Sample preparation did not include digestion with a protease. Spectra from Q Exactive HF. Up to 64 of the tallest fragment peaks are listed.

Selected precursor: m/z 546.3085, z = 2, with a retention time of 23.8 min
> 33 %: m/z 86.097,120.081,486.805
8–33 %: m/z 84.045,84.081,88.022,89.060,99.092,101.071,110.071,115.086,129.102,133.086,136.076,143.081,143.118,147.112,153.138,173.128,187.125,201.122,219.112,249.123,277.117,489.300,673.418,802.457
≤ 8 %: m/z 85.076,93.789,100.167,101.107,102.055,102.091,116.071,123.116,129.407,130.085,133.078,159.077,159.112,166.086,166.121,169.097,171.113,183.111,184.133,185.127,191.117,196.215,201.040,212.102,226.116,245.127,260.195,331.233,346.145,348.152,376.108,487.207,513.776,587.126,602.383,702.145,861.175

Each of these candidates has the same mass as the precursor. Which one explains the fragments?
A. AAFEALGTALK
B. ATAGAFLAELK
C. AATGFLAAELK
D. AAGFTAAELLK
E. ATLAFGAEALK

Choice A, AAFEALGTALK. Matched b and y ions by option: 8 for A, 2 for B, 3 for C, 3 for D and 3 for E.

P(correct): 99%
Assigned peaks: F immonium = 120.081; L/I immonium = 86.097; K-17 immonium = 84.081; y1-18 = 129.102; a2 = 115.086; y7 = 673.418; y1 = 147.112; y5 = 489.300; E-18 immonium = 84.045; b2 = 143.081; y8 = 802.457; y1-17 = 130.085; y6 = 602.383; y2 = 260.195; K immonium = 101.107; E immonium = 102.055; int AFE = 348.152; y3 = 331.233